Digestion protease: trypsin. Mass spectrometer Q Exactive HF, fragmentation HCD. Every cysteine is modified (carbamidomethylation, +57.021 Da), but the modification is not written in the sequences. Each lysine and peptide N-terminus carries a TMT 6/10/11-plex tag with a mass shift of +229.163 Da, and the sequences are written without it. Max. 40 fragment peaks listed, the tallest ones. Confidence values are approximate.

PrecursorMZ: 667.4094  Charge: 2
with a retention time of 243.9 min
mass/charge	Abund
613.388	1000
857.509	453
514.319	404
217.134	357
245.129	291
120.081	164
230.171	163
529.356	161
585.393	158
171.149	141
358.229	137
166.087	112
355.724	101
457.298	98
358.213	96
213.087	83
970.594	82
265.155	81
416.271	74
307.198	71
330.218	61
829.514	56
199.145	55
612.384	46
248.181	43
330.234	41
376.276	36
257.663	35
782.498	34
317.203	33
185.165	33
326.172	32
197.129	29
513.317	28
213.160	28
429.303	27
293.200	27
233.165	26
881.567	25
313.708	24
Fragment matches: 120.081: F immonium | 166.087: y1+ | 171.149: internal VV-CO | 185.165: internal IV-CO | 197.129: internal VP | 199.145: internal VV | 213.160: internal IV | 217.134: internal PF-CO | 230.171: whole tag | 245.129: internal PF | 265.155: y2+ | 330.234: a1+ | 358.213: internal PFI | 358.229: b1+ | 429.303: a2+ | 457.298: b2+ | 514.319: b3+ | 585.393: a4+ | 613.388: b4+ | 829.514: a6+ | 857.509: b6+ | 970.594: b7+
Matches:
- QVGVPFIVVF (99%)
PTMs: only the fixed ones
Bonds covered: 8 of 9
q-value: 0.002
Neutral mass: 1332.804 Da
Order not fixed by the main ion series: P5-F6